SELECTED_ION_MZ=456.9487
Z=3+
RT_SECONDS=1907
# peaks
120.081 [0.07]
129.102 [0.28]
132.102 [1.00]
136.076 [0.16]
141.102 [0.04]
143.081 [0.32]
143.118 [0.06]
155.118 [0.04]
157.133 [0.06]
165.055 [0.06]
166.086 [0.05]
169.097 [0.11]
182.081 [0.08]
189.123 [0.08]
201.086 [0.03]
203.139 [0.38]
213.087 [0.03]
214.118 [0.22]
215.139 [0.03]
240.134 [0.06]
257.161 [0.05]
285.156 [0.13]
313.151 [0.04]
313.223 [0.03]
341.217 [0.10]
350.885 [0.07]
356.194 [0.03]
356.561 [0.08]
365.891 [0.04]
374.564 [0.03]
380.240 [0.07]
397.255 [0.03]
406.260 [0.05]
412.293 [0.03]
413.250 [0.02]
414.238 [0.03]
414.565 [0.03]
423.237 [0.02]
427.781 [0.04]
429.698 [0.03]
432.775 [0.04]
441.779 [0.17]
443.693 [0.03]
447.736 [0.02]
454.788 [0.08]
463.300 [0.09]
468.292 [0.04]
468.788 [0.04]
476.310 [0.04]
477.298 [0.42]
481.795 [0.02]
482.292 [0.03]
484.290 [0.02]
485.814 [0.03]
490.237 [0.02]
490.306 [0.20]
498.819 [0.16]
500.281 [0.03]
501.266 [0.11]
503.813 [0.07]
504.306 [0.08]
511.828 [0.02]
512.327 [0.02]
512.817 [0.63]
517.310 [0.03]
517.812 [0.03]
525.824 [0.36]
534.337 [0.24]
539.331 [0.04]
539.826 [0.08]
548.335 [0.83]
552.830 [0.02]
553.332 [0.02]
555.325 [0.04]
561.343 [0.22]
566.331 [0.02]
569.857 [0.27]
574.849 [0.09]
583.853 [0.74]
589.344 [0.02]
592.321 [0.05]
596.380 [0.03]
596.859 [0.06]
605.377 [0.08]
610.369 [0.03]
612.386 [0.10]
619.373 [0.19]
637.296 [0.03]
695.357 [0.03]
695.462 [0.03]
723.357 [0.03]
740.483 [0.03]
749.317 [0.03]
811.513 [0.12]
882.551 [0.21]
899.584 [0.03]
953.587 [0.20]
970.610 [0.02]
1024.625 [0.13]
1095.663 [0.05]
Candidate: KLRVDKAAAAAAAL
Confidence in the match: very high, 99%
Other candidates: none found
Calculated monoisotopic mass: 1367.8249 Da
Precursor error: -0.4 ppm
Explained intensity: 59%
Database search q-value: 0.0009
Source protein: Large ribosomal subunit protein uL4 (RPL4, P36578)
Position in protein: 348-361
Organism: Homo sapiens
Neutral mass: 1367.824 Da
Cleavage: one end was not made by the enzyme
Annotation:
| m/z | ion |
|---|---|
| 132.102 | y1 |
| 143.081 | internal AA |
| 203.139 | y2 |
| 214.118 | internal AAA |
| 285.156 | internal AAAA |
| 397.255 | b7-H2O++ |
| 406.260 | b7++ |
| 414.238 | internal VDKA |
| 432.775 | b8-H2O++ |
| 441.779 | b8++ |
| 468.292 | b9-H2O++ |
| 468.788 | b9-NH3++ |
| 477.298 | b9++ |
| 484.290 | internal LRVD |
| 503.813 | b10-H2O++ |
| 504.306 | b10-NH3++ |
| 512.817 | b10++ |
| 539.331 | b11-H2O++ |
| 539.826 | b11-NH3++ |
| 548.335 | b11++ |
| 555.325 | y12-H2O++ |
| 574.849 | b12-H2O++ |
| 583.853 | b12++ |
| 610.369 | b13-H2O++ |
| 612.386 | b5 |
| 619.373 | b13++ |
| 740.483 | b6 |
| 811.513 | b7 |
| 882.551 | b8 |
| 953.587 | b9 |
| 1024.625 | b10 |
| 1095.663 | b11 |

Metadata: Derived from Homo sapiens. Experimental condition: strain: HEK 293T; extract: chymotrypsin digest. For digestion, chymotrypsin was used. Mass spectrometer: Q Exactive. Fragmentation method: HCD.